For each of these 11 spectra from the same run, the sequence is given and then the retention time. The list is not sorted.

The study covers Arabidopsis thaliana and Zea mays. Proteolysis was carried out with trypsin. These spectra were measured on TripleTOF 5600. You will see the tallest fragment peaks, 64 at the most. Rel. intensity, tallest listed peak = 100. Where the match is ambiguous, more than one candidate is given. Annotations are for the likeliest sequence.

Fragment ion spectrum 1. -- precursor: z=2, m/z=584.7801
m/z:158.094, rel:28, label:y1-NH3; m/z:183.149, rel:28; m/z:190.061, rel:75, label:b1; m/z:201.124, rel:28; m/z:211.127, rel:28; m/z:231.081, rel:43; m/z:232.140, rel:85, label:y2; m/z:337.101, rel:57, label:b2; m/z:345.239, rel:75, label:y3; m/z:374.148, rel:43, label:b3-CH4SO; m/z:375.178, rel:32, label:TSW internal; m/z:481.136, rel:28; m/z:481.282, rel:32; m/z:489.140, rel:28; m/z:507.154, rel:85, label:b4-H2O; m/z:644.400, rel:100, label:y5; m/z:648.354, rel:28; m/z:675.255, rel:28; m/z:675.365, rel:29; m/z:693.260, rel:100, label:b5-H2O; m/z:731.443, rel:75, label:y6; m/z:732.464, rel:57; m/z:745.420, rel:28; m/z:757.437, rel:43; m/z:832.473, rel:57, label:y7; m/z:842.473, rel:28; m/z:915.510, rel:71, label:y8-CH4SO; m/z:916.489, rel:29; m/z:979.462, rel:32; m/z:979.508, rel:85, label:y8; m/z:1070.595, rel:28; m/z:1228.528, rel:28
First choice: (ac)-M(ox)M(ox)TSWLLGR - 0.99
Retention time: 44.4 min

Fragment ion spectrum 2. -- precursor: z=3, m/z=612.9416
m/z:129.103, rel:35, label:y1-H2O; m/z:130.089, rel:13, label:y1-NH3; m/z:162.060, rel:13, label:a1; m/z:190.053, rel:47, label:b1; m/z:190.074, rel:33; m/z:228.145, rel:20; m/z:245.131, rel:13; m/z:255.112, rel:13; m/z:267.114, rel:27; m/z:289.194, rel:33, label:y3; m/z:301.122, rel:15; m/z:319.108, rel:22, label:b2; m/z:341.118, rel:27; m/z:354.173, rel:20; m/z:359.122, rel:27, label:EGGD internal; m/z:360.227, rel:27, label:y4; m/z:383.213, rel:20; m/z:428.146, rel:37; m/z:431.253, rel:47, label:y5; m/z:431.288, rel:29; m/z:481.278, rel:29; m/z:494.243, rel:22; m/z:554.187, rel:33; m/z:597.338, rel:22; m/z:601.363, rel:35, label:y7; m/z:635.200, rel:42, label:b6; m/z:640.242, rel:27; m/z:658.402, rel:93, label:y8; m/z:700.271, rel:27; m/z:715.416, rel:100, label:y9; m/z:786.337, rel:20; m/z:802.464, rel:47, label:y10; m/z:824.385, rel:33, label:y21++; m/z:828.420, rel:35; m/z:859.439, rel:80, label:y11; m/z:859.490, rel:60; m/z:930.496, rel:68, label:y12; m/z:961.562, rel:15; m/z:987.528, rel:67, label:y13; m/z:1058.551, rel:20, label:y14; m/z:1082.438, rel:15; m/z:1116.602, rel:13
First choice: (ac)-M(ox)EGGDSSGAGAGSGGAVAAAAK - 0.99
Retention time: 21.6 min

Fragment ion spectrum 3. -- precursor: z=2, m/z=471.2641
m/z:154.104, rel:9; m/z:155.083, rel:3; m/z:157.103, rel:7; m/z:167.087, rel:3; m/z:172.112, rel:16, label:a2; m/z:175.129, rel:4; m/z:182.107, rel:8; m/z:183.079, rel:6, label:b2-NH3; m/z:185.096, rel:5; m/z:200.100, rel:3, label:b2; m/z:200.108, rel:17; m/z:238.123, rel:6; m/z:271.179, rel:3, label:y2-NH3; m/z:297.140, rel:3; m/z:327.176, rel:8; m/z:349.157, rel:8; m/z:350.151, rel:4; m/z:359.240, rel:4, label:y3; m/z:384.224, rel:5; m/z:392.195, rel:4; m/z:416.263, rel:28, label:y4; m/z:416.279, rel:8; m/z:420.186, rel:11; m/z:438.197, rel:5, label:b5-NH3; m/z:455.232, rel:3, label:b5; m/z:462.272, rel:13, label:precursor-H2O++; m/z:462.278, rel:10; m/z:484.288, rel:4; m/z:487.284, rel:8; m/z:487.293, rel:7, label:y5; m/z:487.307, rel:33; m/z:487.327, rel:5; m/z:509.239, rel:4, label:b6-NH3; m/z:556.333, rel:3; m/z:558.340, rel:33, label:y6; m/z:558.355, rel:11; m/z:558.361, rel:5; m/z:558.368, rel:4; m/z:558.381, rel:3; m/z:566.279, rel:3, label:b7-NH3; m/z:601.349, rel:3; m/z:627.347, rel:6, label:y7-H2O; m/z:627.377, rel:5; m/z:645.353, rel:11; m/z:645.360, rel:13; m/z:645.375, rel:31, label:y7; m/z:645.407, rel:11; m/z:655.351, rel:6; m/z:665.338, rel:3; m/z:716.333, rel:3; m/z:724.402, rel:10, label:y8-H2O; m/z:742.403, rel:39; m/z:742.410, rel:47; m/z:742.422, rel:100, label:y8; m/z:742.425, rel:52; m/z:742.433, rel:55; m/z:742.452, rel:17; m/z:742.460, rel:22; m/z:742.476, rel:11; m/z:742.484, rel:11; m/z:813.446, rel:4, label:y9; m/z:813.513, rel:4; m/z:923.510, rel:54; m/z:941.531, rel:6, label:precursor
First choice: QAPSAAGALR - 0.99
Retention time: 18.1 min

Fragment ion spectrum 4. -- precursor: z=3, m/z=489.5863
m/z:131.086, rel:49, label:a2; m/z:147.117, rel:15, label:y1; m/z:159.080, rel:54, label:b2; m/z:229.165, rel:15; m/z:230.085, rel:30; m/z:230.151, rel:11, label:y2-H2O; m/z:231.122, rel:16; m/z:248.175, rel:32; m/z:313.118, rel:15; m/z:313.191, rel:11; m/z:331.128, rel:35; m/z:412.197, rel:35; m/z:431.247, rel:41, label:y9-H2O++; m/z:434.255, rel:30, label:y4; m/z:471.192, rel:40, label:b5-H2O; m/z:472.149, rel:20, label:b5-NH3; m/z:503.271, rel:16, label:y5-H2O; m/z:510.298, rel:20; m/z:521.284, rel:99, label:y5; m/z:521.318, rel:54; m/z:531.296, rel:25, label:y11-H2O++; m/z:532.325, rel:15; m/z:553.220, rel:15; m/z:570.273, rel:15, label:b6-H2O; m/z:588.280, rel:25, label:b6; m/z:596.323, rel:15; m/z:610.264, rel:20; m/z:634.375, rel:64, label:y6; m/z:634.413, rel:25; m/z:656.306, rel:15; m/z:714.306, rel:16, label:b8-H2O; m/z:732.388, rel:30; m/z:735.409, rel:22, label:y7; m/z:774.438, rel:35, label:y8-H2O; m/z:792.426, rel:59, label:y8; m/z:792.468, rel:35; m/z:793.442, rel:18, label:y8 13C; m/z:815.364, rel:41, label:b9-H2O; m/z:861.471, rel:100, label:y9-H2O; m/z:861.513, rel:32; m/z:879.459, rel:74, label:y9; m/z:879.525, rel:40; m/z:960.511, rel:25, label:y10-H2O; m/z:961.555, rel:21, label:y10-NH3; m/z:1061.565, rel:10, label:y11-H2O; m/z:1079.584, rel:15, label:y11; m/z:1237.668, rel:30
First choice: SANDTVSGTLSSVTK - 0.99
Retention time: 30.4 min

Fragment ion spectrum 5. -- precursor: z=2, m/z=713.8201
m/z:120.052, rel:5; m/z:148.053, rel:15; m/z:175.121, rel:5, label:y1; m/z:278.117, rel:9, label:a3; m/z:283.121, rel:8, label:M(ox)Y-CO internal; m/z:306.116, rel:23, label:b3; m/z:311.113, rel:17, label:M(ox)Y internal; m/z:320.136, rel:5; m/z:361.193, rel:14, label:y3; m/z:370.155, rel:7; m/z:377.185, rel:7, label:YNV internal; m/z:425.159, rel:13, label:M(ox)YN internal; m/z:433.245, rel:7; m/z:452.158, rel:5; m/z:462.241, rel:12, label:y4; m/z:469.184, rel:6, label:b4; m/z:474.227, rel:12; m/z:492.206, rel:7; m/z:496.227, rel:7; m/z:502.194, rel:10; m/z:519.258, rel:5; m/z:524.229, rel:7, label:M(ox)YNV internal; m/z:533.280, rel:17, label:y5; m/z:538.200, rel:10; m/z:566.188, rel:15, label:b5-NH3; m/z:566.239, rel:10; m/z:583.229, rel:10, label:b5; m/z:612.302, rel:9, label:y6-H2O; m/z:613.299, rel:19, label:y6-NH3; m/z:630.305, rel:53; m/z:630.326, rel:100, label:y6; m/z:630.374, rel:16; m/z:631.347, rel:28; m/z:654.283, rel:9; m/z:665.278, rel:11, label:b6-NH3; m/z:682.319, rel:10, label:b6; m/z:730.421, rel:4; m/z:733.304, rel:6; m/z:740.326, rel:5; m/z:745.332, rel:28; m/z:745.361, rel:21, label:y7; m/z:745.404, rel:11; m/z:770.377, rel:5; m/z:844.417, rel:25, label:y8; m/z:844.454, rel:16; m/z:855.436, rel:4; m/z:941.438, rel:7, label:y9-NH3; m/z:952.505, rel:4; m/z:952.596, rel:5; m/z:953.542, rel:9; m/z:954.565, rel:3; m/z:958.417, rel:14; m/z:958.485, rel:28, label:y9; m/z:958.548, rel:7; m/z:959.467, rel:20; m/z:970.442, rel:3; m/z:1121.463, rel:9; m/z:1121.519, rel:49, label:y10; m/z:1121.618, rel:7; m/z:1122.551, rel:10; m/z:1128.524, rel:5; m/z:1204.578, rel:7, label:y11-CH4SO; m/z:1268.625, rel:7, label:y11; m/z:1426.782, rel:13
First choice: SAM(ox)YNVDPATGER - 0.99
Retention time: 22.2 min

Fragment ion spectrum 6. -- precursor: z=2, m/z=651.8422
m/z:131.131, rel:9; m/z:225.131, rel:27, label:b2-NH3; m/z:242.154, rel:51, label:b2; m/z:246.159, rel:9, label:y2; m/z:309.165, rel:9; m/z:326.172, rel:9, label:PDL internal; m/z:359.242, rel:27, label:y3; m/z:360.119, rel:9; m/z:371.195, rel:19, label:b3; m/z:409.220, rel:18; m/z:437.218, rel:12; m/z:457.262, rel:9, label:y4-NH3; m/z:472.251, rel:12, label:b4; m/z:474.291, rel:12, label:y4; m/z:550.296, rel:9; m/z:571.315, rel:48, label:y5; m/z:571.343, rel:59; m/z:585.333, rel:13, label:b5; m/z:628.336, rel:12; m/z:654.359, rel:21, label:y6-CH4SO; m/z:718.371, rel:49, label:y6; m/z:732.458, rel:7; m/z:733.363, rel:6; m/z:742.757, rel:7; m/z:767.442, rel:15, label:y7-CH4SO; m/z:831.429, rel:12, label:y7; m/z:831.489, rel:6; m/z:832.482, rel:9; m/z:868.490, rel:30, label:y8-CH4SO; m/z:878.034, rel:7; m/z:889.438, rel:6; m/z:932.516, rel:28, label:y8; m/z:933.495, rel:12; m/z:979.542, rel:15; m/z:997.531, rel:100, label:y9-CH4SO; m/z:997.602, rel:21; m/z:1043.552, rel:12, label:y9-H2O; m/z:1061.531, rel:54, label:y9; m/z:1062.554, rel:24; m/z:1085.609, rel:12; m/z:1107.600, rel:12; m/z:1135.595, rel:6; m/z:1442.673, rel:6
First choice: LQETLM(ox)PDLAR - 0.99
Retention time: 30.9 min

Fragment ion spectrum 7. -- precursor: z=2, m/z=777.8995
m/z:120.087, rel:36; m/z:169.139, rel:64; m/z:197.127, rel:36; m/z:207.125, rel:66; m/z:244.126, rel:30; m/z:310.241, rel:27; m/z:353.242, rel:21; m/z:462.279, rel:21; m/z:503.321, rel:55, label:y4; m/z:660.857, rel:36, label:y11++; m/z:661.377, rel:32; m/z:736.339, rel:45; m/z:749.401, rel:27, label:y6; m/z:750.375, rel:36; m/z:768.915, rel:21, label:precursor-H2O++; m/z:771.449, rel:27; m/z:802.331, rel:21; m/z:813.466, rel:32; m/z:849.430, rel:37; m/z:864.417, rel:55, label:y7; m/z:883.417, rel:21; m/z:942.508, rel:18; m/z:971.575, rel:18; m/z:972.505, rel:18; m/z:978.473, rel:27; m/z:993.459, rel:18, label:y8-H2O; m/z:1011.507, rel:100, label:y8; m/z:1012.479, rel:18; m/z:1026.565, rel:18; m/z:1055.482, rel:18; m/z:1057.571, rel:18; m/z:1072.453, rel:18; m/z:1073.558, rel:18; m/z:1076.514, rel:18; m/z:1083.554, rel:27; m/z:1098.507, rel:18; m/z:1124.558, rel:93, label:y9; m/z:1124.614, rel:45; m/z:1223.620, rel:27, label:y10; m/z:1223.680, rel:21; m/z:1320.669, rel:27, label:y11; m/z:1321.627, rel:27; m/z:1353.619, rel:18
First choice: SFPVLFDMDKVEK - 0.99
Retention time: 45.6 min

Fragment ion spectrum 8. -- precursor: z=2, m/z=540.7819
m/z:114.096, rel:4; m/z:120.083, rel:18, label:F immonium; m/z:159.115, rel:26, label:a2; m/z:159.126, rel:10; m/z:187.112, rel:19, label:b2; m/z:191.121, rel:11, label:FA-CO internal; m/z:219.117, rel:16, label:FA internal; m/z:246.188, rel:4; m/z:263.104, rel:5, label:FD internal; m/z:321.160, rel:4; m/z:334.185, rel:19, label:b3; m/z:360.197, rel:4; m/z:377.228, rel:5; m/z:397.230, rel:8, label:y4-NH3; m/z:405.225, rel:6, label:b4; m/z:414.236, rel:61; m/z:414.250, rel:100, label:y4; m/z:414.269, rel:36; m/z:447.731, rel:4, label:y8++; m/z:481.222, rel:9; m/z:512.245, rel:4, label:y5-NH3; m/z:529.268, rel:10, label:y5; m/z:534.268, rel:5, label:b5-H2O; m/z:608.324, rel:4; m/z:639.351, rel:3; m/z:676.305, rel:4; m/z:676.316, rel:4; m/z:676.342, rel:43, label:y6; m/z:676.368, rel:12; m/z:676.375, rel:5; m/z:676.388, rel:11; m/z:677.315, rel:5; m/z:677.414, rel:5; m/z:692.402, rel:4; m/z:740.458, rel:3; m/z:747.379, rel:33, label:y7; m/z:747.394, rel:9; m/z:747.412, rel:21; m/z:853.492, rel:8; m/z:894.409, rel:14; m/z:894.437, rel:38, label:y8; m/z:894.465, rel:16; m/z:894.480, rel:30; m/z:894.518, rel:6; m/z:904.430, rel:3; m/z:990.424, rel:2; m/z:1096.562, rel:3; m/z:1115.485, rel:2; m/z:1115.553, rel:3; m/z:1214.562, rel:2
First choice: SVFAFDPAAR - 0.99
Retention time: 38.3 min

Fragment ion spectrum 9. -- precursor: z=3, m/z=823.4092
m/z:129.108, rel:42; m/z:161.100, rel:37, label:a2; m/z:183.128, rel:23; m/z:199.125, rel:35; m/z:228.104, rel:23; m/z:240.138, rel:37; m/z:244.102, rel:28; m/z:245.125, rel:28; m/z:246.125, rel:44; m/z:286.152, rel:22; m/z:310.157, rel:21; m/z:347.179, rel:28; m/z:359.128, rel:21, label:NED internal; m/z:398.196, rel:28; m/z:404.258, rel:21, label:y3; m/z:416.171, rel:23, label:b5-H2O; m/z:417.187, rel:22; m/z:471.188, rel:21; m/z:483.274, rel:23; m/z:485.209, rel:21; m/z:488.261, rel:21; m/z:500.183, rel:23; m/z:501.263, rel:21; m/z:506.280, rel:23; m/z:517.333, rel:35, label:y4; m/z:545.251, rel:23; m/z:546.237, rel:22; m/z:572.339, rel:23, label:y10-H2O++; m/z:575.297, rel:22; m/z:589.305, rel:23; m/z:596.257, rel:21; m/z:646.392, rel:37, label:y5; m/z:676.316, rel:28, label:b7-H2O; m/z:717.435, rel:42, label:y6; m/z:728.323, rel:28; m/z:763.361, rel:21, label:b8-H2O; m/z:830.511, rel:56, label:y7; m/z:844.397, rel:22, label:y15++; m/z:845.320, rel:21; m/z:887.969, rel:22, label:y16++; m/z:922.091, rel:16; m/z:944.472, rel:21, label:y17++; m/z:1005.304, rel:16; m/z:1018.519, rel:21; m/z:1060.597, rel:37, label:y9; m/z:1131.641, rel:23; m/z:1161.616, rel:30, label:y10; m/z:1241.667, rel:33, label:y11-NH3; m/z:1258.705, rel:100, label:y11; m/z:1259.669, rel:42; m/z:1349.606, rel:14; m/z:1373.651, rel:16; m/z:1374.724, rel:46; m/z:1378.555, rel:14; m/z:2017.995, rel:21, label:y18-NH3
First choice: TSSGTFLSANEDPTETLAEIEKK - 0.99
Retention time: 43.5 min

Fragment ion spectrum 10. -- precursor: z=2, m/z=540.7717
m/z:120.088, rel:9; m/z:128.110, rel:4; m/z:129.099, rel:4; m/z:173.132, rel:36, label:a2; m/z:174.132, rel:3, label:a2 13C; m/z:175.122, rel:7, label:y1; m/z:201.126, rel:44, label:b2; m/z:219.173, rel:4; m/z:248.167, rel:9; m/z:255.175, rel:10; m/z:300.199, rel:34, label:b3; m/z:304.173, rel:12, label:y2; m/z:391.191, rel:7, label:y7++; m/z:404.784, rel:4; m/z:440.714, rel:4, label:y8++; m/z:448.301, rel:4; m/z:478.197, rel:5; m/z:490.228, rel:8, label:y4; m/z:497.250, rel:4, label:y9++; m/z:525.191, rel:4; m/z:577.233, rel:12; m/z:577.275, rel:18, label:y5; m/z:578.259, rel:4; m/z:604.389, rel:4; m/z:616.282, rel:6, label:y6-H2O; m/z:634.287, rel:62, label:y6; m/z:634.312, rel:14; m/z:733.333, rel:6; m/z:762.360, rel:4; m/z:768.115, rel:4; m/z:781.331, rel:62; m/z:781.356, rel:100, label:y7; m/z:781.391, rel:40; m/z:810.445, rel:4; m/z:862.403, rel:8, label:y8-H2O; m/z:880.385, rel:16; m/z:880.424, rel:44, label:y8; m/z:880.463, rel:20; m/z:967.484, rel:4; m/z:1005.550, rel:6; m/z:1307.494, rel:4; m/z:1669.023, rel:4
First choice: SLVFGSGEER - 0.99
Retention time: 27.6 min

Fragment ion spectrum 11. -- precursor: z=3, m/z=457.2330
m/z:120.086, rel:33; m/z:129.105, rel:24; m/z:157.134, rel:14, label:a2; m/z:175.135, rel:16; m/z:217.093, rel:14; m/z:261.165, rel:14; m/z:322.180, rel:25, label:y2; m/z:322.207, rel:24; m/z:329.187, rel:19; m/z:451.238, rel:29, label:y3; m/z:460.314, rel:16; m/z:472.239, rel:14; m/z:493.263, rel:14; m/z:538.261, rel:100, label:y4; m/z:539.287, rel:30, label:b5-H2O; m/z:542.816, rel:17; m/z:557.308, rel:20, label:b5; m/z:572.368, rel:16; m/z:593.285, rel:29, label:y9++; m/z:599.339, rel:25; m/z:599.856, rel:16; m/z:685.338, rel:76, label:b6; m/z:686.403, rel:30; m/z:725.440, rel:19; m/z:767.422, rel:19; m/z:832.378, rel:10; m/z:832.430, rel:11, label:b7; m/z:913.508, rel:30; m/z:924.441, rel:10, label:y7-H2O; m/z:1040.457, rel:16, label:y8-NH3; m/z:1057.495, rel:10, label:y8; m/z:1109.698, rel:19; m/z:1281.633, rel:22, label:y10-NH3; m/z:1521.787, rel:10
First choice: ALKDEQFSEFR - 0.99
Retention time: 29.0 min